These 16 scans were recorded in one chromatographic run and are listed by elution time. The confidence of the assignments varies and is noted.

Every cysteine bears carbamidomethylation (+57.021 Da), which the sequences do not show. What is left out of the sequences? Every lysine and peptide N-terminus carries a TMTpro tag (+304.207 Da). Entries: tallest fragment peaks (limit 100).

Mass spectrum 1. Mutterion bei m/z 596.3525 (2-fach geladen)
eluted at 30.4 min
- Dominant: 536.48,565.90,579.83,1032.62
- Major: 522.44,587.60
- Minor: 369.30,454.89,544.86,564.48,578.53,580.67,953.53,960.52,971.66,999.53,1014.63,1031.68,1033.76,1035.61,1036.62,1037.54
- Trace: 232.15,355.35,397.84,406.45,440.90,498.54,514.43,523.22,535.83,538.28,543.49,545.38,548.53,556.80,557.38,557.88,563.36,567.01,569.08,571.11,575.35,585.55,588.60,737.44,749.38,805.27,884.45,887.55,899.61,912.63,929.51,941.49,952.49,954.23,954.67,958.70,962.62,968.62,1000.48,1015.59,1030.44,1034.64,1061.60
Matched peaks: none made
Plausible peptides: none found

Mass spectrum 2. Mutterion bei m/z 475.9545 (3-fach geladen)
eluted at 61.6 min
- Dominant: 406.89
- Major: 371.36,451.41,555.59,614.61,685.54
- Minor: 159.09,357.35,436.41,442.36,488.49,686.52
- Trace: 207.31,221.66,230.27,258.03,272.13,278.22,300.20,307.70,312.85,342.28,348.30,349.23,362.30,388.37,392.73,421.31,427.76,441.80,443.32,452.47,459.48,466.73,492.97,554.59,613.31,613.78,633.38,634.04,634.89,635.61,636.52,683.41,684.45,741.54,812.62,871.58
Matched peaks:
451.41 y1 +K
685.54 y3 +PH
871.58 y5 +GE
436.41 y5++
442.36 b1 +H
555.59 b2 +L
278.22 b2++
741.54 b4 +GE
371.36 b4++
488.49 b6++ +PH
443.32 b1 M+1
452.47 y1 M+1
686.52 y3 M+1
Plausible peptides:
1. HLGEPHK (30%)

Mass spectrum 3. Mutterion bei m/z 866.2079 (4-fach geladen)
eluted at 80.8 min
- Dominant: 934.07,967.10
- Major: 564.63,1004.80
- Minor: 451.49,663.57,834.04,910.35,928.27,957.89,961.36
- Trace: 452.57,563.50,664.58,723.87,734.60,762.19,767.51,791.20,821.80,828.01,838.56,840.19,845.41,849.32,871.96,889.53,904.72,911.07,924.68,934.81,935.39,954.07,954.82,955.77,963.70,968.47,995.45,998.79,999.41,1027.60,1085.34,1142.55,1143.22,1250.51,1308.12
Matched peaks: none made
Plausible peptides: no peptide assigned

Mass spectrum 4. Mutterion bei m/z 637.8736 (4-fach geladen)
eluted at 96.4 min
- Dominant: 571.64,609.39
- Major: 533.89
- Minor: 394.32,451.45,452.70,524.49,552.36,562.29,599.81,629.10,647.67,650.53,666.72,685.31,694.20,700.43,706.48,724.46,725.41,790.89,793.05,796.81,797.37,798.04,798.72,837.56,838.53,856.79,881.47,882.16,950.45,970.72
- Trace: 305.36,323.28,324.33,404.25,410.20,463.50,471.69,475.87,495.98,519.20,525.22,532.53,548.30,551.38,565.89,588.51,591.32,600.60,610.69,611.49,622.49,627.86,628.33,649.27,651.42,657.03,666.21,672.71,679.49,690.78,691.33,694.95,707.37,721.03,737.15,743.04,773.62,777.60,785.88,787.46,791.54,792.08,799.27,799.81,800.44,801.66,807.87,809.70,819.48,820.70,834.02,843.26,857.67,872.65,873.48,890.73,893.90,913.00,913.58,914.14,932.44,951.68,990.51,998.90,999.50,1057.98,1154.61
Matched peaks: none made
Plausible peptides: unidentified

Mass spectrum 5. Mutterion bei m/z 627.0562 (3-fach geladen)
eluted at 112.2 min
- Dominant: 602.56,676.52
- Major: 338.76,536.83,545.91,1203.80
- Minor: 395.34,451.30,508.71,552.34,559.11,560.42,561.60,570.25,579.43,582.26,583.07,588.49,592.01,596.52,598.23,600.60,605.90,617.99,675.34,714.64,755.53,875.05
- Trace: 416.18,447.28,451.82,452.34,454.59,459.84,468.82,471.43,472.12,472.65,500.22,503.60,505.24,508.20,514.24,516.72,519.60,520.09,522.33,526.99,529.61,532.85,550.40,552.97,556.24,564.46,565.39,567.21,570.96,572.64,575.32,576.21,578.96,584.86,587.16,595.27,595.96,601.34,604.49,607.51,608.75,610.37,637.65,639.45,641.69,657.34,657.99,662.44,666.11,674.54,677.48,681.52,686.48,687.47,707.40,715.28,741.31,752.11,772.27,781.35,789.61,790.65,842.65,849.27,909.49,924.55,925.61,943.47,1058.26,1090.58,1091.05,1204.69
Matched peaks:
451.30 y1 +K
579.43 y2 +Q
676.52 y3 +P
338.76 y3++
789.61 y4 +L
842.65 b5
545.91 b7++ +TF
1203.80 b8 +L
602.56 b8++
536.83 b7-H2O++
677.48 y3 M+1
1204.69 b8 M+1
Plausible peptides:
1. LEPVVTFLPQK (90%)

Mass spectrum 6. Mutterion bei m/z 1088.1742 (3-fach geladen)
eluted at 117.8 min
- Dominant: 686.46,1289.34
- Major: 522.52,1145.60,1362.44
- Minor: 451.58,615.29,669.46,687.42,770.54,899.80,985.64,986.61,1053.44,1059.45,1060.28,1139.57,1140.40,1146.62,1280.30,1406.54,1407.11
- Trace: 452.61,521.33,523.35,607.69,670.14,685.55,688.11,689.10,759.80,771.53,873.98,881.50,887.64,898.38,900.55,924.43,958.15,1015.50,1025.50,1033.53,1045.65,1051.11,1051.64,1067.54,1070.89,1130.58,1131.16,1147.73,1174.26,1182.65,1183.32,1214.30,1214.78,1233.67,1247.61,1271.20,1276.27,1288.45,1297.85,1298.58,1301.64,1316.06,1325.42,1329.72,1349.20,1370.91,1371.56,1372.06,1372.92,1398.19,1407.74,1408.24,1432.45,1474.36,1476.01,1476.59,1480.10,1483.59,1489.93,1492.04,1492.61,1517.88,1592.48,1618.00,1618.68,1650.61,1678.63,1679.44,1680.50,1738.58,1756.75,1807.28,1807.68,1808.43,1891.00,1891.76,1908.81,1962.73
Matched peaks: none made
Plausible peptides: unidentified

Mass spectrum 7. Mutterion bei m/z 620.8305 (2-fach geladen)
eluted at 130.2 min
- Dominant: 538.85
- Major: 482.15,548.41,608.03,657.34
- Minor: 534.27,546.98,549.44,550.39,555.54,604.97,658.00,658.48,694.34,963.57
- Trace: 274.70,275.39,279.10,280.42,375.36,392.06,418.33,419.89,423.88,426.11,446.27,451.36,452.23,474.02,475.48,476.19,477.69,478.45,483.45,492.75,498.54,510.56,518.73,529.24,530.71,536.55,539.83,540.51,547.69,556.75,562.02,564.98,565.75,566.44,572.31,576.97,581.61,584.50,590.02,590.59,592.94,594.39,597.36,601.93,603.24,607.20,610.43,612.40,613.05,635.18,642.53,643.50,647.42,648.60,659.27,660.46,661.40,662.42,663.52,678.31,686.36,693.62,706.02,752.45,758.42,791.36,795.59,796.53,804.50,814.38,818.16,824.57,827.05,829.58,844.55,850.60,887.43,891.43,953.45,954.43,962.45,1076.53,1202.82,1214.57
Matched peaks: none made
Plausible peptides: no reliable match

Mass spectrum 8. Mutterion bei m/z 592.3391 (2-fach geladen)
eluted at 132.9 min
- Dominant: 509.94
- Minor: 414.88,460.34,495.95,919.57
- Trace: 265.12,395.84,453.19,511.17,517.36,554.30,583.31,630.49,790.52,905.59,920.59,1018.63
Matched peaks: none made
Plausible peptides: unassigned

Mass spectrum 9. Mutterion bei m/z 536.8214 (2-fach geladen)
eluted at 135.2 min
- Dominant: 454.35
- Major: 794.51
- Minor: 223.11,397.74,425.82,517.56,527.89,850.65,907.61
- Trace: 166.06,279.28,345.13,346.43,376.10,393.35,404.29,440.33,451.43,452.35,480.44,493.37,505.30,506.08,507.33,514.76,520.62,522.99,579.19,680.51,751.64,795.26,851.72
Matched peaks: none made
Plausible peptides: no reliable match

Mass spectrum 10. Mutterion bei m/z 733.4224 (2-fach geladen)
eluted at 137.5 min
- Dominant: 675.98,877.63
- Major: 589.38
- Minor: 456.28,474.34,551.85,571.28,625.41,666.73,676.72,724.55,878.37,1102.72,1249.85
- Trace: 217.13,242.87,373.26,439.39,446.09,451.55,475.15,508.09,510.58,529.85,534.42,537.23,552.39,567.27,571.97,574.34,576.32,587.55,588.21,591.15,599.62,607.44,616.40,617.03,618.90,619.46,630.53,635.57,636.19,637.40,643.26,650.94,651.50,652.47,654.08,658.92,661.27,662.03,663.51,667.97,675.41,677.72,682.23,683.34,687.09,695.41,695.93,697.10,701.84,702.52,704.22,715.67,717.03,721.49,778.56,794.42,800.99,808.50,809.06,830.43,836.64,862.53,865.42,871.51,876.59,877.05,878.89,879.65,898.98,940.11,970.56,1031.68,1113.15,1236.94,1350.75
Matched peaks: none made
Plausible peptides: unassigned

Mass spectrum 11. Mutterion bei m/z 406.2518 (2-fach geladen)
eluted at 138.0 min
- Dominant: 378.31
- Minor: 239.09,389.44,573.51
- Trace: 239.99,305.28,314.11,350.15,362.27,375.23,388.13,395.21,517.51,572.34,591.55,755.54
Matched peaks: none made
Plausible peptides: no confident match

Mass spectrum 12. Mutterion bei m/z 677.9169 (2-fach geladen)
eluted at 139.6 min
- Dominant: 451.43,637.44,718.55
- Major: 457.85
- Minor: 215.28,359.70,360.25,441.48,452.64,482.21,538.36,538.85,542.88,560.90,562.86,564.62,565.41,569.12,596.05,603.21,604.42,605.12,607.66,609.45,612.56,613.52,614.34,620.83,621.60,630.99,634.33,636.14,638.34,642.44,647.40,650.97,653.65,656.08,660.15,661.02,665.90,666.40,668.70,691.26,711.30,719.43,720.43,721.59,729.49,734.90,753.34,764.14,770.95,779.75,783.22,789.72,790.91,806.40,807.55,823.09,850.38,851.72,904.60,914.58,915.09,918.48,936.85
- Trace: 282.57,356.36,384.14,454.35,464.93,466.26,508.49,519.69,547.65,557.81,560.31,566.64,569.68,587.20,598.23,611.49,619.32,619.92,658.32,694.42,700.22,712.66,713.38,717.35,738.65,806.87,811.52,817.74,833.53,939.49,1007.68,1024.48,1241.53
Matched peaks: none made
Plausible peptides: unassigned

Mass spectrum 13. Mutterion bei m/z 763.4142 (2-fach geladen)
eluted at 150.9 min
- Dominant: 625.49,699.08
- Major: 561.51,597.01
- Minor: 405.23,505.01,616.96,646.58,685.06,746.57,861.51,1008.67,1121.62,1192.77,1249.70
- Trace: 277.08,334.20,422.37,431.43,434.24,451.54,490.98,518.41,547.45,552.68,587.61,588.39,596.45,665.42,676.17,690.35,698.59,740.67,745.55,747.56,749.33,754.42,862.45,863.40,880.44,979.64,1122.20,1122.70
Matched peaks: none made
Plausible peptides: not identified

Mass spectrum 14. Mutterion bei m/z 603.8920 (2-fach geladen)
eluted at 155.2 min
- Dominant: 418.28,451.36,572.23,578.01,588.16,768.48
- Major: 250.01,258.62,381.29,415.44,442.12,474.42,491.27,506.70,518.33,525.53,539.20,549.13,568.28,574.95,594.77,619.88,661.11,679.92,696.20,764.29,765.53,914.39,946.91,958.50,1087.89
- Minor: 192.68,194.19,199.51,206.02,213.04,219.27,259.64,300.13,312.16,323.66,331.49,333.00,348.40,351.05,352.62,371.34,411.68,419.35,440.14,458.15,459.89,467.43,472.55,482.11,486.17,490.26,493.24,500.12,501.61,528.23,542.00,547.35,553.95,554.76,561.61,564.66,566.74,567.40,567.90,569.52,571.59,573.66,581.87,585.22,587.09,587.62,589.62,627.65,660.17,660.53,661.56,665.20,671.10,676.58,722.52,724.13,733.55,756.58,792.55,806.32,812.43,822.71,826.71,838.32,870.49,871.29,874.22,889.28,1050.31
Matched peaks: none made
Plausible peptides: unidentified

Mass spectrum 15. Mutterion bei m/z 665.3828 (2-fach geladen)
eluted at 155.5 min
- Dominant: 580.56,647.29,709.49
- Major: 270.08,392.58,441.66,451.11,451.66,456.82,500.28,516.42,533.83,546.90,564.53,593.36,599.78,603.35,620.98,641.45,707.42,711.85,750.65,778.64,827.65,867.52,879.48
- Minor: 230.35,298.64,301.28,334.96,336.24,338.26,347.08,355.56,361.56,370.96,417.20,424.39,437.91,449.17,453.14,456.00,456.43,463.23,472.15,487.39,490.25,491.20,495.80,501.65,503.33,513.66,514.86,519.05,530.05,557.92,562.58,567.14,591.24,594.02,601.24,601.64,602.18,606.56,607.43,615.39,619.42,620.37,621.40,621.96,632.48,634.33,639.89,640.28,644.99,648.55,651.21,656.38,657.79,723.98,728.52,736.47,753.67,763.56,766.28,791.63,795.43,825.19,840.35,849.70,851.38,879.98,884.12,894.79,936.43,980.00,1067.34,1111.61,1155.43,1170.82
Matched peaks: none made
Plausible peptides: no confident match

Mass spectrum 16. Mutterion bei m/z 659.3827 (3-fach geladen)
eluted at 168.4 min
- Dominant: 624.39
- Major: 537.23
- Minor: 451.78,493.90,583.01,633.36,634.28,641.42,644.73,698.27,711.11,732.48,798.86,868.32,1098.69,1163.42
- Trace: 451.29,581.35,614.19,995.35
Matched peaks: none made
Plausible peptides: unknown

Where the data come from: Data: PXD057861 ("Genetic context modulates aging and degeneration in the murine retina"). Source species: Mus musculus. Proteomics part of a multi-omics study of retinal aging across nine genetically diverse mouse strains (C57BL/6J, 129S1/SvImJ, NZO/HlLtJ, WSB/EiJ, CAST/EiJ, PWK/PhJ, NOD/ShiLtJ, A/J, BALB/cJ) at 4, 12 and 18+ months in both sexes. Retinal samples were randomized into TMTpro 16-plex multiplexes with a pooled carrier channel, so each run mixes strains and ages. Half retinas extracted in methanol:acetonitrile:water, protein pellets resolubilized, reduced, alkylated, trypsin digested, C18 cleaned, TMTpro 16-plex labelled with pooled carrier; nanoLC 180 min on Orbitrap Eclipse with FAIMS, SPS MS3 real-time search, positive mode. Experimental condition: material: retina; mixed conditions: nine mouse strains at 4, 12 and 18 months, both sexes, plus pooled carrier channel. The protease here was trypsin. Instrument and fragmentation method: Orbitrap Eclipse, CID. Fragments were measured at unit resolution, so match them within 0.5 m/z.